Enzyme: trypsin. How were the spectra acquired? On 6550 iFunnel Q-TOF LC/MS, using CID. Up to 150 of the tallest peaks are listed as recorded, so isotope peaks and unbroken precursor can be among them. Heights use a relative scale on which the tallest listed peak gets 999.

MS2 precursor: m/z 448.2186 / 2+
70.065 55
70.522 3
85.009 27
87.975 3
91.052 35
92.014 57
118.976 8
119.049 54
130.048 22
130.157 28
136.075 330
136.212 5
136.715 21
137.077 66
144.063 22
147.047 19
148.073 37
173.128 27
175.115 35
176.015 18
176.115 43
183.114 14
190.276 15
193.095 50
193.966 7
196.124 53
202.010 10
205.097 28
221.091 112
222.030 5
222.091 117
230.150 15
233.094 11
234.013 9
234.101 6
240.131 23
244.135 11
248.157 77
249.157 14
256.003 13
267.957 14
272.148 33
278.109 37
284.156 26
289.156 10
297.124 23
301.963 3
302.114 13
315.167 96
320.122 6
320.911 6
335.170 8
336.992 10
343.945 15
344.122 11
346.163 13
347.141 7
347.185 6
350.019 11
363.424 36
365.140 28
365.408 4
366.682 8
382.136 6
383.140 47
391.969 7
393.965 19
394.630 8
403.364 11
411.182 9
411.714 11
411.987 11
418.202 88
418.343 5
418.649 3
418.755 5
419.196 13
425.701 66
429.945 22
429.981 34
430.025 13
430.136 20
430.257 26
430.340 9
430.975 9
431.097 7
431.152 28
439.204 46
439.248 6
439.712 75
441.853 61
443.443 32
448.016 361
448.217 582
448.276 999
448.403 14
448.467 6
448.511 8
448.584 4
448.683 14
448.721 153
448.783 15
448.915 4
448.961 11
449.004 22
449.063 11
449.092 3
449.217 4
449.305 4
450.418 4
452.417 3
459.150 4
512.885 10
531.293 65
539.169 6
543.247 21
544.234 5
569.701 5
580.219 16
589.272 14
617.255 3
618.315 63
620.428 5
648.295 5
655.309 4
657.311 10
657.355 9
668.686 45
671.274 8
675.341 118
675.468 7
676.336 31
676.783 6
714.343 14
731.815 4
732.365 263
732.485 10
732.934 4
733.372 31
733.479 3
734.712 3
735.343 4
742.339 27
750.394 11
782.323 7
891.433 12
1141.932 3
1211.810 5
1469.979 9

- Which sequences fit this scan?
  1. YGGSLENR - 0.99

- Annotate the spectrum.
  * 136.08 = Imm-Y
* 137.08 = Imm-Y isotope
* 175.12 = y(1)
* 193.10 = a(2)
* 221.09 = b(2)
* 278.11 = b(3)
* 289.16 = y(2)
* 347.14 = b(4)-H2O
* 365.14 = b(4)
* 366.68 = y(7) 2+
* 418.20 = y(3)
* 439.20 = precursor-H2O 2+
* 439.71 = precursor-NH3 2+
* 448.22 = precursor 2+
* 531.29 = y(4)
* 589.27 = b(6)-H2O
* 618.32 = y(5)
* 675.34 = y(6)
* 714.34 = y(7)-H2O
* 732.37 = y(7)
* 733.37 = y(7) isotope

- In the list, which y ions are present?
  y1, y2, y3, y4, y5, y6 and y7.